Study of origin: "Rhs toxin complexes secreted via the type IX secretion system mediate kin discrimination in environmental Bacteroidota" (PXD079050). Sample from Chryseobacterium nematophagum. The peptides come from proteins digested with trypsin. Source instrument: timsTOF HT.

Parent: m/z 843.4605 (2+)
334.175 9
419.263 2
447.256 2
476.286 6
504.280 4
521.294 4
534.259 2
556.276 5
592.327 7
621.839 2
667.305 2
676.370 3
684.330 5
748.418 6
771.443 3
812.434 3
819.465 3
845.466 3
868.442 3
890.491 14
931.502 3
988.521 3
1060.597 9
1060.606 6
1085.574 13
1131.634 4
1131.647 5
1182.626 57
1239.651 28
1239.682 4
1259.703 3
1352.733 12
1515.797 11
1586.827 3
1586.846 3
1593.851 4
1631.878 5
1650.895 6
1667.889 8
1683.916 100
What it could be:
- VAYLGPPGSFTHLAAGK (confidence 99%)
PTMs: none; Mass error: +7.6 ppm; Backbone bonds with an ion: 8 of 16; Precursor neutral mass: 1684.906 Da; Stretches of unproven order: S9-K17
Peak identities: y9 = 931.502 | y10 = 988.521 | y11 = 1085.574 | y12 = 1182.626 | y13 = 1239.651 | y14 = 1352.733 | y15 = 1515.797 | y16 = 1586.827 | b3 = 334.175 | b4 = 447.256 | b5 = 504.280 | a4 = 419.263 | a5 = 476.286